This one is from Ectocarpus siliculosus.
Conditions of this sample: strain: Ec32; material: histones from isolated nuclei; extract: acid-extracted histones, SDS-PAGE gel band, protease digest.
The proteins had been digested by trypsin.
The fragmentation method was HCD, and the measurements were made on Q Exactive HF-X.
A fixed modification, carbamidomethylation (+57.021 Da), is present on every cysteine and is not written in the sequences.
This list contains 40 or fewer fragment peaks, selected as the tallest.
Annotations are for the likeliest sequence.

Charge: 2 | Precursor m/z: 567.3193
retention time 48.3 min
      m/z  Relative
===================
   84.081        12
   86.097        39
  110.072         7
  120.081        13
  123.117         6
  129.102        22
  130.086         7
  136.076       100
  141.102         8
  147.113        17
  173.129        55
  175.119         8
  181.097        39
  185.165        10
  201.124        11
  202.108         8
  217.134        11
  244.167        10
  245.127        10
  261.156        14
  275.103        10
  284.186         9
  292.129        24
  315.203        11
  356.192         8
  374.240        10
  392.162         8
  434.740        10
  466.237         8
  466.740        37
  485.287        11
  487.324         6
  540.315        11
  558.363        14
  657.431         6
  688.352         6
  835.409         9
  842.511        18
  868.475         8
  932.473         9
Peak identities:
* 147.11 = y(1) +K
* 261.16 = y(2) +N
* 374.24 = y(3) +L
* 487.32 = y(4) +L
* 558.36 = y(5) +A
* 657.43 = y(6) +V
* 842.51 = y(8) +NA
* 292.13 = b(2) +YQ
* 129.10 = y(1)-H2O
* 130.09 = y(1)-NH3
* 275.10 = b(2)-NH3
* 356.19 = int NAVA
* 84.08 = immonium K-NH3
* 86.10 = immonium L/I
* 136.08 = immonium Y
ID: YQNAVALLNK (99%)
PTMs: none | Chemical formula: C51H84N14O15 | Theoretical neutral mass: 1132.6241 Da | Cleavages seen: 7 of 9 | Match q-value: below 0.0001 | Source protein: PCI domain-containing protein (Esi_0244_0005, D7FT21) | Location: 168-177 | Precursor neutral mass: 1132.624 Da